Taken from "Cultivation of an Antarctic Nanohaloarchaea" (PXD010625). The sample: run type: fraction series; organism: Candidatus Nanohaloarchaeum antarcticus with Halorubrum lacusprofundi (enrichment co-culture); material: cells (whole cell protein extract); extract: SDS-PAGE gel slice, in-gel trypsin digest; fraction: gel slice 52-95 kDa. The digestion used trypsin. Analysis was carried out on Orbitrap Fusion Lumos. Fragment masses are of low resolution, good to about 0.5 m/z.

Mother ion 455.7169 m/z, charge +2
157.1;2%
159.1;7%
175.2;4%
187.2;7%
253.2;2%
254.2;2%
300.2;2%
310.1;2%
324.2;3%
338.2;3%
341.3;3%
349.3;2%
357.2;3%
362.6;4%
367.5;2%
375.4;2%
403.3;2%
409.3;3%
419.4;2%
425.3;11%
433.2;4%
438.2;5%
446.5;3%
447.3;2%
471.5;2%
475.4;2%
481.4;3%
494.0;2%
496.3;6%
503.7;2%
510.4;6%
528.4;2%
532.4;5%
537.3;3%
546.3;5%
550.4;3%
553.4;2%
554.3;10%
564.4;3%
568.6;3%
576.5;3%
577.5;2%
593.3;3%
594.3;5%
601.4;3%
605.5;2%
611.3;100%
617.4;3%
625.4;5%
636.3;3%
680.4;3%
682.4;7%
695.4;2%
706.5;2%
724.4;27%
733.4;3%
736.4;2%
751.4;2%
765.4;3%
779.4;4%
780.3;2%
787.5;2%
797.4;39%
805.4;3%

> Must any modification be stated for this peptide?
No modifications to list.

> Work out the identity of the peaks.
y5: 611.3
y6: 724.4
y3: 425.3
y4: 554.3
a2: 159.1
b2: 187.2
y5-NH3: 594.3
y1: 175.2
b4: 357.2
y4-NH3: 537.3
y2: 338.2
y5-H2O: 593.3
y6-H2O: 706.5
b3: 300.2
b7: 736.4

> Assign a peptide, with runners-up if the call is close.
{"DAIGESYR": "99%"}

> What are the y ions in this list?
y1, y2, y3, y4, y5 and y6.

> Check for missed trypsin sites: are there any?
None were missed.

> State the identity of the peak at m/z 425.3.
mz=425.3; ion=y3; description=the last 3 residues (SYR), charge 1+